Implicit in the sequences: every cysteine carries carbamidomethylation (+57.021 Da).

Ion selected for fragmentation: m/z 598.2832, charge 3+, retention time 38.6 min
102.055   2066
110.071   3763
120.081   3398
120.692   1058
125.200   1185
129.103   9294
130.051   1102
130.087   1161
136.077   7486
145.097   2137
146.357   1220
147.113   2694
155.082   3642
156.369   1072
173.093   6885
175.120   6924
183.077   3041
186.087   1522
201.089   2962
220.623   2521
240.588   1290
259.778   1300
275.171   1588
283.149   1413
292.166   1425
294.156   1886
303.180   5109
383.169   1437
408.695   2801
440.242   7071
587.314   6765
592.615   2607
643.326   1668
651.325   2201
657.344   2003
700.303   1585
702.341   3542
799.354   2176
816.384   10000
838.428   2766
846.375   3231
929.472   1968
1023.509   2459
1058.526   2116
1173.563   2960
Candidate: EAEYKNEINDFHQR (confidence 99%)
Modifications: none | Elemental formula: C77H113N23O27 | Theoretical neutral mass: 1791.8176 Da | Precursor mass error: +5.7 ppm | Matched intensity: 65% | Backbone bonds with an ion: 9 of 13 | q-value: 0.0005 | Precursor neutral mass: 1791.828 Da | Order not fixed by the main ion series: E1-A2, E3-N6
Peak identities: y1 at 175.120, y2 at 303.180, y3 at 440.242, y3^2 at 220.623, y4 at 587.314, y4^2 at 294.156, y5 at 702.341, y6 at 816.384, y6^2 at 408.695, y7 at 929.472, y8 at 1058.526, b2 at 201.089, y6-NH3 at 799.354, b2-H2O at 183.077, b7-H2O at 846.375, a1 at 102.055, a2 at 173.093, precursor-NH3^3 at 592.615, int YK at 292.166, imm(H) at 110.071, imm(F) at 120.081, imm(Y) at 136.077

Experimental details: Protein digestion was performed with trypsin. The instrument in this experiment was Orbitrap Fusion Lumos; ions were fragmented by HCD.